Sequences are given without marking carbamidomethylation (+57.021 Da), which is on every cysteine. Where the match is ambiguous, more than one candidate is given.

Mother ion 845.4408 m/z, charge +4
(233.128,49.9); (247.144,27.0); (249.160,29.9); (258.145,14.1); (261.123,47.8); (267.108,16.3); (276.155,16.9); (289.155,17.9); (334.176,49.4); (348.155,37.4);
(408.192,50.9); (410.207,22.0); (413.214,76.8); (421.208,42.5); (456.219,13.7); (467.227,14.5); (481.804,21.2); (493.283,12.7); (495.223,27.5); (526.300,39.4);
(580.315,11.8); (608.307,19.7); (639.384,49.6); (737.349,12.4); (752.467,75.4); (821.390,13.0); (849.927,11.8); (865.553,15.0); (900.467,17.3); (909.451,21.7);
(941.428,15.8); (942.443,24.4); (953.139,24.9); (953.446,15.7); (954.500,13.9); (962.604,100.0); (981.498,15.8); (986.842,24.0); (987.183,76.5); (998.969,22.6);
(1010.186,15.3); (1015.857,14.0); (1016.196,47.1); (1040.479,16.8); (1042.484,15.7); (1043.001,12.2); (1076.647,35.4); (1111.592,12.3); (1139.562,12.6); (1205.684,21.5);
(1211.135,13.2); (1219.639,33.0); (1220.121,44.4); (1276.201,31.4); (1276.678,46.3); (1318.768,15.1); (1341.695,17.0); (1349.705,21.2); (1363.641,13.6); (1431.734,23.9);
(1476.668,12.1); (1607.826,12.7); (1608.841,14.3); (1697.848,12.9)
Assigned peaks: 276.155: y2 +EK, 413.214: y3 +H, 526.300: y4 +I, 639.384: y5 +L, 752.467: y6 +I, 865.553: y7 +I, 962.604: y8 +P, 481.804: y8^2+, 1076.647: y9 +N, 1205.684: y10 +E, 1318.768: y11 +L, 1607.826: y13 +CE, 1111.592: y18^2+, 1219.639: y20^2+ +TD, 1349.705: y22^2+ +FI, 954.500: y23^3+ +Y, 986.842: y24^3+ +P, 1015.857: y25^3+ +S, 334.176: b3 +GYI, 421.208: b4 +S, 258.145: y2-18, 1211.135: y20-17^2+, 233.128: internal PY-28, 261.123: internal PY, 267.108: internal HE, 348.155: internal SPY, 408.192: internal PYF, 493.283: internal LIHE, 495.223: internal SPYF, 737.349: internal PYFITD, 987.183: y24^3+ isotope, 1016.196: y25^3+ isotope, 1220.121: y20^2+ isotope, 1608.841: y13 isotope
Top hit: GYISPYFITDEKTQKCELENPIILIHEK (0.99)
Precursor mass error: +3.7 ppm
Share of listed intensity explained: 67%
Stretches of unproven order: G1-I3, F7-I8, T9-D10, E11-K15, C16-E17, E27-K28

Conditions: Taxonomy: Brassica oleracea var. botrytis. Acquisition was done on Q Exactive.